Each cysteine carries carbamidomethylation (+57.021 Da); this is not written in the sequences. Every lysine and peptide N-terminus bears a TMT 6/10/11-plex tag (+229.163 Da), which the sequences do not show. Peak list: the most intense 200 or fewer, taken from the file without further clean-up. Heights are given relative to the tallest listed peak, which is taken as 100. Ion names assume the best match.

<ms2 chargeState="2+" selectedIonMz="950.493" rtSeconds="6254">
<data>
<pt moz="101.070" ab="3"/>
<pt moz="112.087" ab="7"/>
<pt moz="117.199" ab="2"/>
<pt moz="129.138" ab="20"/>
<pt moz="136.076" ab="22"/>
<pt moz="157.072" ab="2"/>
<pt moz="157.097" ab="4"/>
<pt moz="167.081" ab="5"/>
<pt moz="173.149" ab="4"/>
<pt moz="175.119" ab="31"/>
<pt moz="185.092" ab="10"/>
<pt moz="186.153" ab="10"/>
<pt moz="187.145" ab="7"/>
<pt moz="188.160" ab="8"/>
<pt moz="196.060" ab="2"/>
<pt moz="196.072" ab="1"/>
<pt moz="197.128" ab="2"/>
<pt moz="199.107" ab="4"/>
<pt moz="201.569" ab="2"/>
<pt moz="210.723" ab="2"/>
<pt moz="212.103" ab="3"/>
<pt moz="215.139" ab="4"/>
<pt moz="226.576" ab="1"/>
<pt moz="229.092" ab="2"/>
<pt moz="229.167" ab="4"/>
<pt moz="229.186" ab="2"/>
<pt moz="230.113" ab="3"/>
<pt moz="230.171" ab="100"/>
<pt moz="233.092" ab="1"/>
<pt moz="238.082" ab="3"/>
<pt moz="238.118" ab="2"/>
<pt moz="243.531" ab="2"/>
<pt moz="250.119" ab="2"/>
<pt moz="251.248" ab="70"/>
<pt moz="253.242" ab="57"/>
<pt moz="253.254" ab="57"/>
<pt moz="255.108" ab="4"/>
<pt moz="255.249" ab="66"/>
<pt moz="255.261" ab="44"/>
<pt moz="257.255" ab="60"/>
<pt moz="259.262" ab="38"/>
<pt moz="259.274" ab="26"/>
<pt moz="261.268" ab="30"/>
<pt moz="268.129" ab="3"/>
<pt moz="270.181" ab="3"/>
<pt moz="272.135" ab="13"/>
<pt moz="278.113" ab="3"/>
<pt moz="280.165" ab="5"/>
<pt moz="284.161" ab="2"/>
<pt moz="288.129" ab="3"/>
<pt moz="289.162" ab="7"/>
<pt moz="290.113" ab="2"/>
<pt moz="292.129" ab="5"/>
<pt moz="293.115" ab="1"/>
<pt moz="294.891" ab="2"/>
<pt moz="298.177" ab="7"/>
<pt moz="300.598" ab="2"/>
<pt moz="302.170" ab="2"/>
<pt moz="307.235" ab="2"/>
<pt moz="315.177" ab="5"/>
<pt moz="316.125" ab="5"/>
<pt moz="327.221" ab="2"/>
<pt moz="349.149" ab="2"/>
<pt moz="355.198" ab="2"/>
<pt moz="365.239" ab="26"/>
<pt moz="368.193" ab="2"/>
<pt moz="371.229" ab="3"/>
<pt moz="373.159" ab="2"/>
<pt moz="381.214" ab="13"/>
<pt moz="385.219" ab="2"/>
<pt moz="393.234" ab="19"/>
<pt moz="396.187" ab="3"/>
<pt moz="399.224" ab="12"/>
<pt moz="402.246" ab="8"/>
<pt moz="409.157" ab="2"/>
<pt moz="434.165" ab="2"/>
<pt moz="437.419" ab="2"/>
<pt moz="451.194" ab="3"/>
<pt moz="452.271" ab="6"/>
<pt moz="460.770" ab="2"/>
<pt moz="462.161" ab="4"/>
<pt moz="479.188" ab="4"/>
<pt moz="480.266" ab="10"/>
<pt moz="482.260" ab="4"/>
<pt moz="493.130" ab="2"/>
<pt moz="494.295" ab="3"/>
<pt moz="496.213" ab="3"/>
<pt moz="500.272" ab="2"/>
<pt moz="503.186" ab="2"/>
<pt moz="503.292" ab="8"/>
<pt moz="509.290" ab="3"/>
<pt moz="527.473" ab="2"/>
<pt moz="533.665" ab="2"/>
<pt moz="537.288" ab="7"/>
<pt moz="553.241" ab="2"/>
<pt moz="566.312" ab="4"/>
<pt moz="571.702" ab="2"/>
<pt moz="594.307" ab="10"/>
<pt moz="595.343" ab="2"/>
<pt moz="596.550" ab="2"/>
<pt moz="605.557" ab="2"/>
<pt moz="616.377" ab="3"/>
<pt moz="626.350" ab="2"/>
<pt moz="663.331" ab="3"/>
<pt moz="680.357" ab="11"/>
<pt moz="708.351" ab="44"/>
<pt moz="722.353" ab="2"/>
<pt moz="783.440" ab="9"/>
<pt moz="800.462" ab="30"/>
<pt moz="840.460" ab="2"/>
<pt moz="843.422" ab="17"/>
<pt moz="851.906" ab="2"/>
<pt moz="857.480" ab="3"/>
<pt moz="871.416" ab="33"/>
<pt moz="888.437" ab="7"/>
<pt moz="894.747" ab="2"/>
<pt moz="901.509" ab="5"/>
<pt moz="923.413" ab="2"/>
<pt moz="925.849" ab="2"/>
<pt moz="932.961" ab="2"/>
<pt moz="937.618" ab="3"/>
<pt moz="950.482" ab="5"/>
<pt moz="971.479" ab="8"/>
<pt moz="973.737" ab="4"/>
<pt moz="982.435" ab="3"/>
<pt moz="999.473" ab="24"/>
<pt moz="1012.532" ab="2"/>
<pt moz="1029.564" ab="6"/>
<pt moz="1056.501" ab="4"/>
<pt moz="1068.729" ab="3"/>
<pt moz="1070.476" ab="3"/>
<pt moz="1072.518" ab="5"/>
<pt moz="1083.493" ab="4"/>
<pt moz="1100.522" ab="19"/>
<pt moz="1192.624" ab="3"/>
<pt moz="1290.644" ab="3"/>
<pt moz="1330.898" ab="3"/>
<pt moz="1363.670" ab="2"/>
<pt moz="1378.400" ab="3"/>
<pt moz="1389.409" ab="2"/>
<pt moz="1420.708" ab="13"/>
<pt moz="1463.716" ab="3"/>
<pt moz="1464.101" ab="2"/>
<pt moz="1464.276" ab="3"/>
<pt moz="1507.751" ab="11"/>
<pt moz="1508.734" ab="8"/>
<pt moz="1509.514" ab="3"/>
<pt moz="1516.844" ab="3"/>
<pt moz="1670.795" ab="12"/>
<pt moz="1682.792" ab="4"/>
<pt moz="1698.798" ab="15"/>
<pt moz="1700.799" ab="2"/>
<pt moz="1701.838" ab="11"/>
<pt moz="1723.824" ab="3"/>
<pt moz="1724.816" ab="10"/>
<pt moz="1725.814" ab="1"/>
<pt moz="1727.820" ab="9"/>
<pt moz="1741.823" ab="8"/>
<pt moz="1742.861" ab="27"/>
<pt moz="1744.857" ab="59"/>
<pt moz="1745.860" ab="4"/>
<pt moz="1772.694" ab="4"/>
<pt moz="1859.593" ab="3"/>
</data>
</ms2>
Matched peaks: 175.119 y1+, 289.162 y2+, 402.246 y3+, 503.292 y4+, 616.377 y5+, 800.462 y7+, 901.509 y8+, 1029.564 y9+, 1192.624 y10+, 1420.708 y13+, 1507.751 y14+, 393.234 b1+, 480.266 b2+, 537.288 b3+, 594.307 b4+, 708.351 b5+, 871.416 b6+, 999.473 b7+, 1100.522 b8+, 272.135 y2-NH3+, 385.219 y3-NH3+, 783.440 y7-NH3+, 1083.493 b8-NH3+, 365.239 a1+, 452.271 a2+, 509.290 a3+, 566.312 a4+, 680.357 a5+, 843.422 a6+, 971.479 a7+, 229.092 int. GGN, 280.165 int. PSL-H2O, 284.161 int. SLT-H2O, 298.177 int. PSL, 302.170 int. SLT, 316.125 int. SGGN, 399.224 int. TPSL, 626.350 int. PSLTIN, 101.070 immonium Q, 112.087 immonium R-NH3, 136.076 immonium Y, 230.171 cleaved tag, 129.138 reporter ion
ID: YSGGNYQTPSLTINR
Match probability: 99%
Modifications: only the fixed ones; Elemental formula: C80[13C]4H131N22[15N]O27; Monoisotopic mass: 1898.9689 Da; Explained intensity: 39%; Cleavages seen: 13 of 14; Source protein: Obscurin-RhoGEF (MGAL_10B050380, A0A8B6D3Z8); Observed mass: 1898.971 Da; Residues whose order the peaks leave open: P9-S10

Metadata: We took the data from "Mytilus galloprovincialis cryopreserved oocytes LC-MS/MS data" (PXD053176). The sample comes from Mytilus galloprovincialis. Sample details: material: oocytes; multiplexed conditions: seawater control, DMSO 1.5 M, ethylene glycol 1.5 M, each cryoprotectant with flash freezing or monitored slow freezing; fraction: 4. The protease here was trypsin. Acquired on LTQ Orbitrap Elite.